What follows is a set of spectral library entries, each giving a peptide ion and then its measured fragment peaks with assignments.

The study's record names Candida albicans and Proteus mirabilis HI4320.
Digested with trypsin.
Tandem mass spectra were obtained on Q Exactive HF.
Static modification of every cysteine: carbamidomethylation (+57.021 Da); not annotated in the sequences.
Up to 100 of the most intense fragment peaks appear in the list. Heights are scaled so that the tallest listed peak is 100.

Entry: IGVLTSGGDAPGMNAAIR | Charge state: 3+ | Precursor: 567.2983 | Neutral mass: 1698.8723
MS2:
120.081(41) 125.774(7) 127.087(11) 129.102(60) 130.065(19) 130.086(28)
136.076(49) 136.164(7) 141.102(9) 143.118(61)[a2] 147.113(35) 155.081(33)
157.134(18) 158.092(13)[y1-NH3] 159.077(11) 159.092(11) 169.098(11) 169.134(18)
169.559(8) 171.112(60)[b2] 173.128(40) 175.119(60)[y1] 183.112(12) 185.128(11)
185.165(26) 187.144(19) 197.128(21) 200.140(12) 201.124(38) 213.159(9)
215.138(28) 216.109(12) 218.150(12) 225.161(17) 226.118(9)[int APG] 229.119(8)
230.078(12)[int GGD] 233.166(9) 235.119(12) 240.135(11) 249.162(9) 251.149(10)
266.153(8) 270.181(33)[b3] 271.177(16)[y2-NH3] 272.161(7) 274.130(9) 286.140(28)
292.140(10) 295.139(9) 296.134(12) 302.796(14) 305.182(20) 317.111(19)[int SGGD]
326.167(8) 353.219(14) 359.241(23)[y3] 363.215(13) 371.225(11) 409.218(11)
415.216(11)[y8++] 418.155(9) 430.277(23)[y4] 501.305(20) 521.289(9) 544.320(55)[y5]
544.701(8) 555.292(11) 616.329(15) 634.384(10) 675.358(17)[y6] 729.409(17)
732.385(100)[y7] 735.422(26) 812.407(10)[y8-NH3] 829.437(73)[y8]
END
Probability: 0.99

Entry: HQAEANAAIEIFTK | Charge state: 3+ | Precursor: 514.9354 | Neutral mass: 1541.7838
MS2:
120.081(81)[immonium F] 120.090(17) 129.102(73)[y1-H2O] 130.086(41)[y1-NH3] 147.113(59)[y1] 155.093(35)
157.133(42)[int AI-CO] 167.940(10) 169.134(13) 176.106(16) 185.128(22)[int AI] 186.088(19)[int AN]
215.140(55)[int IE-CO] 221.128(19)[int FT-CO] 225.098(12) 230.149(28)[y2-H2O] 243.134(100)[int IE] 248.115(13)[b2-H2O]
248.161(74)[y2] 249.097(28)[b2-NH3] 249.123(26)[int FT] 266.124(88)[b2] 286.177(11) 301.185(13)
302.124(17) 302.843(22) 314.171(32)[int AIE] 319.150(29)[b3-H2O] 337.159(38)[b3] 339.184(13)
356.216(19)[int IEI] 377.217(17)[y3-H2O] 395.229(75)[y3] 439.202(13) 466.207(81)[b4] 490.295(13)
508.313(36)[y4] 537.241(48)[b5] 572.323(14) 634.258(15)[b6-NH3] 637.356(46)[y5] 651.285(100)[b6]
722.318(25)[b7] 750.442(43)[y6] 793.351(15) 821.478(12)[y7]
END
Probability: 0.99

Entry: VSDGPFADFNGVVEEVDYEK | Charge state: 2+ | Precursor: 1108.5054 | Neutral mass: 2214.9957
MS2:
120.081(46)[immonium F] 127.087(21) 129.102(26)[y1-H2O] 130.086(22)[y1-NH3] 136.076(28)[immonium Y] 147.113(35)[y1]
155.081(36) 157.098(11) 159.113(14)[a2] 175.119(16) 187.108(11)[b2] 201.124(12)
215.102(9) 216.097(24) 217.133(78) 229.118(24) 240.135(17) 245.127(37)
251.102(18) 252.099(12) 258.144(38)[y2-H2O] 259.092(11) 260.089(14)[int SDG] 262.156(12)
270.109(23)[int DGP] 271.141(39)[int NGV] 274.155(14) 276.155(39)[y2] 279.098(13) 293.117(11)
302.151(33)[int GPF] 311.138(10) 316.164(30)[int PFA] 317.109(10) 339.131(12) 344.146(12)[int EVD]
345.193(16) 357.138(10)[int SDGP] 358.161(33)[int VEE] 359.158(18)[b4] 371.171(12) 373.185(30)[int GPFA]
389.185(22) 399.166(14) 401.180(10) 404.139(20) 413.183(12) 417.178(11)[int DGPF]
418.209(10)[int FNGV] 431.192(61)[int PFAD] 434.169(16)[int DFNG] 439.217(75)[y3] 441.177(15) 455.178(11)
458.203(17) 461.206(17) 468.187(14) 469.173(13) 470.204(14) 473.191(15)[int EEVD]
476.214(14) 482.228(13) 486.194(29) 488.214(46) 504.213(20) 507.208(9)[int EVDY]
533.237(19) 539.236(12) 554.245(100)[y4] 557.233(26) 558.250(16) 572.257(15)
575.246(18) 585.260(13)[b6-H2O] 604.277(14) 611.279(10) 632.301(10) 636.259(11)
653.313(62)[y5] 654.325(18) 713.464(18) 782.356(44)[y6] 789.326(9) 812.525(10)
911.396(46)[y7] 950.593(14) 1010.468(54)[y8] 1166.553(40)[y10] 1167.571(22) 1251.719(9)
1280.600(23)[y11] 1349.772(25) 1350.780(58) 1427.660(13)[y12] 1428.662(16)[y12 iso1] 1497.824(28)
1499.830(11) 1542.702(26)[y13] 1613.743(21)[y14] 1614.724(13)
END
Probability: 0.99